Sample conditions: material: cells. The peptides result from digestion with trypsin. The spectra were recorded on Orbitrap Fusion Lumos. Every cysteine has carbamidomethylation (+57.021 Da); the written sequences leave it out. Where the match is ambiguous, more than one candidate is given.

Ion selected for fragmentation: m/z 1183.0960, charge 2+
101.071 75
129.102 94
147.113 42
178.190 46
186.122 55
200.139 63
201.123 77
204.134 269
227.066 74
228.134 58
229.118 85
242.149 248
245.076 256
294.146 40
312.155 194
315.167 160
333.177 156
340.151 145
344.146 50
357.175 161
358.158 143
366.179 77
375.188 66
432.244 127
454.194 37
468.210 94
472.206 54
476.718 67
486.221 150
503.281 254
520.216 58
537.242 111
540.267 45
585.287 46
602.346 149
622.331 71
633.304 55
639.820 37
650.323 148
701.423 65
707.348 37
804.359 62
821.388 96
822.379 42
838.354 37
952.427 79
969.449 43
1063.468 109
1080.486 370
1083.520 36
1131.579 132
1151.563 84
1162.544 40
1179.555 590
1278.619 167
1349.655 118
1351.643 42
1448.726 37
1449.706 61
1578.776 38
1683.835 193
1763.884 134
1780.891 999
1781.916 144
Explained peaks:
| m/z | ion |
|---|---|
| 1780.891 | y18 |
| 204.134 | y2 |
| 245.076 | b2 |
| 503.281 | y5 |
| 242.149 | internal IQ |
| 1683.835 | y17 |
| 357.175 | internal DIQ |
| 315.167 | y3-H2O |
| 333.177 | y3 |
| 486.221 | b4 |
| 602.346 | y6 |
| 340.151 | b3-H2O |
| 358.158 | b3 |
| 1763.884 | y18-NH3 |
| 1131.579 | y11 |
| 432.244 | y4 |
| 537.242 | internal PPGNGN |
| 129.102 | y1-H2O |
| 468.210 | b4-H2O |
| 229.118 | internal DI |
| 366.179 | internal PPGN |
| 201.123 | internal DI-CO |
| 101.071 | imm Q |
| 227.066 | b2-H2O |
| 701.423 | y7 |
| 200.139 | internal QV-CO |
| 228.134 | internal QV |
| 186.122 | y2-H2O |
| 585.287 | b5 |
| 147.113 | y1 |
Peptide call: EDIQVPPGNGNIGNMQVVAVEGK
Match probability: 99%
Calculated mass: 2364.1744 Da | Precursor error: +1.3 ppm | Intensity explained: 59% | Backbone bonds with an ion: 13 of 22 | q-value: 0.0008 | Residues whose order the peaks leave open: E1-D2, P7-I12, G13-Q16